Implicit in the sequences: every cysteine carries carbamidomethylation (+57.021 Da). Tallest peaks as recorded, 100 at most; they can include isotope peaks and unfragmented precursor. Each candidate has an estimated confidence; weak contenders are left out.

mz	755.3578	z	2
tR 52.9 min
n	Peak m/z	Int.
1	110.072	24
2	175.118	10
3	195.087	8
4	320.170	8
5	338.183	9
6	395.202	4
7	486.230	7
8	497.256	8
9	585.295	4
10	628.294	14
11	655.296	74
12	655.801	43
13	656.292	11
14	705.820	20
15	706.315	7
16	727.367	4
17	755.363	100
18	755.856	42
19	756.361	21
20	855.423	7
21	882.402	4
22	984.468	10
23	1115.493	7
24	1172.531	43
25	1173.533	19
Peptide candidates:
#1 VTHGMEQVMHNAR (near certain, 99%)
Modified residues: none | Calculated monoisotopic mass: 1508.6977 Da | Mass error: +2.2 ppm | Protein: Peptidoglycan D,D-transpeptidase MrdA (mrdA-II, Q88DL8) | Residues: 509-521 | Taxon: Pseudomonas putida | Observed mass: 1508.701 Da | Stretches of unproven order: T2-H3, H10-A12
Ion assignments: 175.118 is y1, 497.256 is y4, 628.294 is y5, 727.367 is y6, 855.423 is y7, 984.468 is y8, 1115.493 is y9, 1172.531 is y10, 705.820 is y12++, 338.183 is b3, 395.202 is b4, 882.402 is b8, 320.170 is b3-H2O, 195.087 is internal HG, 110.072 is immonium H, 1173.533 is y10 13C

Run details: The sample is from Pseudomonas putida KT2440. Conditions of this sample: strain: PaW85 (KT2440 isogenic); material: whole cells; genotype: truA deletion; medium: M9 glucose + casamino acids; time: mid-log phase. Proteins were cut into peptides with trypsin. Spectrometer: LTQ Orbitrap XL.